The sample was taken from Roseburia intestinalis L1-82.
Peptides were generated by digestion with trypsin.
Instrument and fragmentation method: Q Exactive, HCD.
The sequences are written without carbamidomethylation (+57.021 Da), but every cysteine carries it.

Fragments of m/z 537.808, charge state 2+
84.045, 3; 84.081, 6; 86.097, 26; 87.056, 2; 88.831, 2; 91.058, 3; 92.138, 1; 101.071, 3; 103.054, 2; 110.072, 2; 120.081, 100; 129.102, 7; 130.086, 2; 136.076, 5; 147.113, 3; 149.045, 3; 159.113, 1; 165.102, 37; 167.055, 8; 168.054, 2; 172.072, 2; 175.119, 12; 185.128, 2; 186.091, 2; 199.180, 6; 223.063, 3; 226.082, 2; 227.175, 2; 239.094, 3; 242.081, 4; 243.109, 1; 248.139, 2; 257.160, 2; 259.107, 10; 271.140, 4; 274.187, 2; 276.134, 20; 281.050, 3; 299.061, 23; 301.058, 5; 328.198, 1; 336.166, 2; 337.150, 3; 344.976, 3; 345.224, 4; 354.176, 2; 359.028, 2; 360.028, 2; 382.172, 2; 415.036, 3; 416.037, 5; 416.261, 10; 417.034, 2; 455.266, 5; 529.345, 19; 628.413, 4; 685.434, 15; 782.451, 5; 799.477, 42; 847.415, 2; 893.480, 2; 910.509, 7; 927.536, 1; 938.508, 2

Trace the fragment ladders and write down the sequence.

A neutral mass of 1073.601 Da follows from the precursor at m/z 537.808 with charge 2+.

y series, read from the C-terminus, starting from water plus a proton (19.018):
y1 175.119: +156.101 = R
y2 274.187: +99.068 = V
y3 345.224: +71.037 = A
y4 416.261: +71.037 = A
y5 529.345: +113.084 = L/I
y6 628.413: +99.068 = V
y7 685.434: +57.021 = G
y8 799.477: +114.043 = N
y9 927.536: +128.059 = Q
Beyond the last y ion, up to the whole peptide (MH+): 147.07 = F

The assignment is FQNGVIAAVR, and calculation gives its mass as 1073.598 Da. Telling L from I takes more than these masses.

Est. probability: 99%
Peak labels: 120.081 (imm. F); 799.477 (y8); 86.097 (imm. L/I); 276.134 (b2); 529.345 (y5); 685.434 (y7); 175.119 (y1); 416.261 (y4); 259.107 (b2-NH3); 910.509 (y9-NH3); 782.451 (y8-NH3); 271.140 (internal NGV); 345.224 (y3); 628.413 (y6); 84.045 (imm. Q-NH3); 101.071 (imm. Q); 257.160 (y2-NH3); 274.187 (y2); 185.128 (internal IA); 172.072 (internal NG); 248.139 (a2); 87.056 (imm. N); 243.109 (internal QN); 927.536 (y9); 328.198 (y3-NH3)